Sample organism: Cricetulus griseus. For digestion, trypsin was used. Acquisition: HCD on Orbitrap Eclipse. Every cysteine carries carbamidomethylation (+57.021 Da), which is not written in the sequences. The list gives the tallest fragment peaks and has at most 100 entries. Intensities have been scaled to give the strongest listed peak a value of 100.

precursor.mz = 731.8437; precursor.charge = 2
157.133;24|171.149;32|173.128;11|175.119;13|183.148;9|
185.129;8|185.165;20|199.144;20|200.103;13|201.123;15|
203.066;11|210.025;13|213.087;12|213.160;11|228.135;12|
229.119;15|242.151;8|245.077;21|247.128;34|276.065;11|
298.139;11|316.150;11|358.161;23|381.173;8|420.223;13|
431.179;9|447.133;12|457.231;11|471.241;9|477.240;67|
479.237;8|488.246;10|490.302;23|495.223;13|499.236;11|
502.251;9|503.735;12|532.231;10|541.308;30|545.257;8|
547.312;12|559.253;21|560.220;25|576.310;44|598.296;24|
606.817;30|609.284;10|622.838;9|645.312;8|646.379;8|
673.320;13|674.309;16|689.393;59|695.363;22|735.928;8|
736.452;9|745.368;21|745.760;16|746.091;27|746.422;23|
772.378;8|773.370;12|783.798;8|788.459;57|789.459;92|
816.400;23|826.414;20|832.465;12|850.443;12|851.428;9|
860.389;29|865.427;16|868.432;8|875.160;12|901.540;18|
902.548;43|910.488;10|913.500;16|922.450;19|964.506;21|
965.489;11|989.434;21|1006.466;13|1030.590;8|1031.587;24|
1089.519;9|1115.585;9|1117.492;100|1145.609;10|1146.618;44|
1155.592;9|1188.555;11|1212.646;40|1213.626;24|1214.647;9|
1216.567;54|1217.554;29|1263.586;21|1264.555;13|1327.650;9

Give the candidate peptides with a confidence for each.
FVDHVFDEQVID
How sure: high

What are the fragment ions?
247.128 y2+, 499.236 b4+, 598.296 b5+, 745.368 b6+, 860.389 b7+, 989.434 b8+, 495.223 b8++, 1117.492 b9+, 559.253 b9++, 1216.567 b10+, 229.119 y2-H2O+, 457.231 y4-NH3+